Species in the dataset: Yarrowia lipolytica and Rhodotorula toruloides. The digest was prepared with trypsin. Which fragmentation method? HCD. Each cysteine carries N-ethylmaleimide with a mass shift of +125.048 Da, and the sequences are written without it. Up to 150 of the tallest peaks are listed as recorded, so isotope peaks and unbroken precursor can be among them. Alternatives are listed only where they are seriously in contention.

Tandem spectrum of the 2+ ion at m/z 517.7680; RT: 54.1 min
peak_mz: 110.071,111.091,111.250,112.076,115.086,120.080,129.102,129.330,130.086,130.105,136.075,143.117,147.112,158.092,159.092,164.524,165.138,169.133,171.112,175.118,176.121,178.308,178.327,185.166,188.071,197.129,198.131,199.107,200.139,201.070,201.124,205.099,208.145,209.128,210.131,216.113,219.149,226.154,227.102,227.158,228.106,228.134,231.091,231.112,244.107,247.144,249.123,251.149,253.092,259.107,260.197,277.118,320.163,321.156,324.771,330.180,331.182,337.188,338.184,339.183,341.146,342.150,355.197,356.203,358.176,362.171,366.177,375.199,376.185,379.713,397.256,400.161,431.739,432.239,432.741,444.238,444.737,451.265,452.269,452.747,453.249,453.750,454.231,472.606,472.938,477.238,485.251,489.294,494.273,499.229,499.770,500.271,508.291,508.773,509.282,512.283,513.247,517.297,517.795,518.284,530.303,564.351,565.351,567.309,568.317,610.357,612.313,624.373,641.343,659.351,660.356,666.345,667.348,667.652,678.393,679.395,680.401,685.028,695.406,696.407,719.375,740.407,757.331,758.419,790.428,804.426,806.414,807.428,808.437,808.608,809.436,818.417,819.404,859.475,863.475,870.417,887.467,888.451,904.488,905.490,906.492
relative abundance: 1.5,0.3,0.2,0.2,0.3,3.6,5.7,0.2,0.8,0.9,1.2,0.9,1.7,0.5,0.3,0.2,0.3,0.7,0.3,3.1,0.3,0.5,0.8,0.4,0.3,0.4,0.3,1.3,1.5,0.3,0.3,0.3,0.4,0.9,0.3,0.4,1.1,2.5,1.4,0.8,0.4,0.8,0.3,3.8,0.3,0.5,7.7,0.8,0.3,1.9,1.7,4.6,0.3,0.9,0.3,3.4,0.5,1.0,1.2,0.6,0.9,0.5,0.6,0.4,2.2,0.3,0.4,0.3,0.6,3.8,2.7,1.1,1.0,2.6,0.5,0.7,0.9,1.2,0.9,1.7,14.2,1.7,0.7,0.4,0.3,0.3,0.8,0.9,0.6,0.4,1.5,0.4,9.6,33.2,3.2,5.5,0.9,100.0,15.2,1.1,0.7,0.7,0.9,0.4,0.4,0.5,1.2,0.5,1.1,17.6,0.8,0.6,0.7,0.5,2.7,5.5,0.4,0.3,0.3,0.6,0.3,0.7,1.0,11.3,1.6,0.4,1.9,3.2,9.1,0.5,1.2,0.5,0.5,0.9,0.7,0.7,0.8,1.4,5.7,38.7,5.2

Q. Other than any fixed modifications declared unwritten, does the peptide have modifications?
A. The answer is no.

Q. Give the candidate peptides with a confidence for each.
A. EFVFDHLK
Reliability: 0.99

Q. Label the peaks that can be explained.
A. imm. H (110.071), imm. F (120.080), y1-H2O (129.102), y1-NH3 (130.086), y1-H2O isotope (130.105), y1 (147.112), internal-FV-CO (219.149), internal-FV (247.144), a2 (249.123), internal-HL (251.149), internal-DH (253.092), b2-H2O (259.107), y2 (260.197), b2 (277.118), y5++ (330.180), b3-H2O (358.176), internal-VFD (362.171), internal-DHL (366.177), b3 (376.185), y6++ (379.713), y3 (397.256), internal-FDH (400.161), y7-H2O++ (444.238), y7-NH3++ (444.737), y7++ (453.249), y7++ isotope (453.750), y4-H2O (494.273), internal-VFDH (499.229), y4 (512.283), internal-FDHL (513.247), y5-H2O (641.343), y5 (659.351), y5 isotope (660.356), y6-H2O (740.407), b6-H2O (757.331), y6 (758.419), b7-H2O (870.417), y7 (905.490), y7 isotope (906.492)

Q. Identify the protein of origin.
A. F-actin-capping protein subunit alpha (AAT19DRAFT_10760, A0A2S9ZY01, Rhodotorula toruloides), residues 182 to 189 (not unique: other genes encoding it, 3).

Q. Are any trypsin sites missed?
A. None present.

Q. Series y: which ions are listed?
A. y1, y2, y3, y4, y5, y6 and y7.